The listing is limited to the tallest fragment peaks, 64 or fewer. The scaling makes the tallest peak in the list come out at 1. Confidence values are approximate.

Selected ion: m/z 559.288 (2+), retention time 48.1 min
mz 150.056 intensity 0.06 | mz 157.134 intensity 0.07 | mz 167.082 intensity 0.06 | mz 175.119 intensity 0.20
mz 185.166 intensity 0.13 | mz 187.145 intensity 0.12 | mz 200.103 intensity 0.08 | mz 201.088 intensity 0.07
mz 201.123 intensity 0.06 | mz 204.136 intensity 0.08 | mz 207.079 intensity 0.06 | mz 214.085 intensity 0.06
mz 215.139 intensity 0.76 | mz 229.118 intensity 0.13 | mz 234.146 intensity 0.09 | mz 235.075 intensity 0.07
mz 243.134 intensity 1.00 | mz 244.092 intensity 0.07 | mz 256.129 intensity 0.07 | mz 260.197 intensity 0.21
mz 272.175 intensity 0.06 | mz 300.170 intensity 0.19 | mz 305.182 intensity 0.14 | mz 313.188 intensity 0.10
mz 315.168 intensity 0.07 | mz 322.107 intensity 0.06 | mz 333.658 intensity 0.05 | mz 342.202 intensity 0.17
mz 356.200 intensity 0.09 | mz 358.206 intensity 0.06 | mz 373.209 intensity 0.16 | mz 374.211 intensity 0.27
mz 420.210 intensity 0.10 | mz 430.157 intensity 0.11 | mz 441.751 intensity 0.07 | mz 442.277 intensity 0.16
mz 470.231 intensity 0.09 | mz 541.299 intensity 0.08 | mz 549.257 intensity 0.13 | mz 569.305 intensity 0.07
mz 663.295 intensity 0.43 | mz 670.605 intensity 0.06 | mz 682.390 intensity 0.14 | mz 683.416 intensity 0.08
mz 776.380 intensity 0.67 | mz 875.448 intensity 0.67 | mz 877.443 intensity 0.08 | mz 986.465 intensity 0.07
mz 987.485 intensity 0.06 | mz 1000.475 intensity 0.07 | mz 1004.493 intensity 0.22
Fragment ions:
m/z 234.146: y2 +SK
m/z 305.182: y3 +A
m/z 420.210: y4 +D
m/z 549.257: y5 +E
m/z 663.295: y6 +N
m/z 776.380: y7 +I
m/z 875.448: y8 +V
m/z 1004.493: y9 +E
m/z 243.134: b2 +LE
m/z 342.202: b3 +V
m/z 215.139: a2
m/z 201.123: int. EV-CO
m/z 229.118: int. EV
m/z 244.092: int. NE
m/z 430.157: int. NEDA
Leading candidate: LEVINEDASK - 99%
Modifications: none
Protein's organism: Aquifex aeolicus
Order not fixed by the main ion series: S9-K10

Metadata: Sampled organism(s): Aquifex aeolicus. Conditions of this sample: strain: VF5; material: cells; medium: SME mineral medium with thiosulfate under H2/CO2; time: late exponential phase; extract: total protein extract (5% SDS), S-Trap digestion. The protein sample was treated with trypsin for digestion. Data were collected with HCD fragmentation on Q Exactive.